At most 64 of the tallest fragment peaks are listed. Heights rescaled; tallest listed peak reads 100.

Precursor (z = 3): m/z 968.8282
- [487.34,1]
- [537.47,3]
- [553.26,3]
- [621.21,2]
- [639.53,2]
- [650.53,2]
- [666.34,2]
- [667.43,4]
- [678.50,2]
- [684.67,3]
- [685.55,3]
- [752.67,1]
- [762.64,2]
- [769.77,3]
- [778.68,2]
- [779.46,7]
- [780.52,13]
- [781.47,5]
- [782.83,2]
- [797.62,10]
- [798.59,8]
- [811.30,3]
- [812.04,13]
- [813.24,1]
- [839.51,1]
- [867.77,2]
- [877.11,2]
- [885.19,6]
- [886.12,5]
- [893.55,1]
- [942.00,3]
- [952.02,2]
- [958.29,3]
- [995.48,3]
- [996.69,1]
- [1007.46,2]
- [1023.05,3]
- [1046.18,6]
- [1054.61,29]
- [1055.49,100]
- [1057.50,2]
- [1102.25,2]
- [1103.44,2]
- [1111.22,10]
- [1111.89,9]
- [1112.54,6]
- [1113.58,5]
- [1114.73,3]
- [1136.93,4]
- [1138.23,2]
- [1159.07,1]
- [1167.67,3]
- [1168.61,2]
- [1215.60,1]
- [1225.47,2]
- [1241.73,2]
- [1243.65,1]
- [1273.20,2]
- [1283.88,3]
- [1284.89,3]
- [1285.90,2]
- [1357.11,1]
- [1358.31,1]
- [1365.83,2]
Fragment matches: none made
Putative IDs: unidentified

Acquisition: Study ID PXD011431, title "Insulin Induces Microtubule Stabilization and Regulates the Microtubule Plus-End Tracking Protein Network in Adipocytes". Species listed for the study: Rattus norvegicus and Mus musculus. Low-resolution MS/MS; allow 0.5 m/z on fragment masses.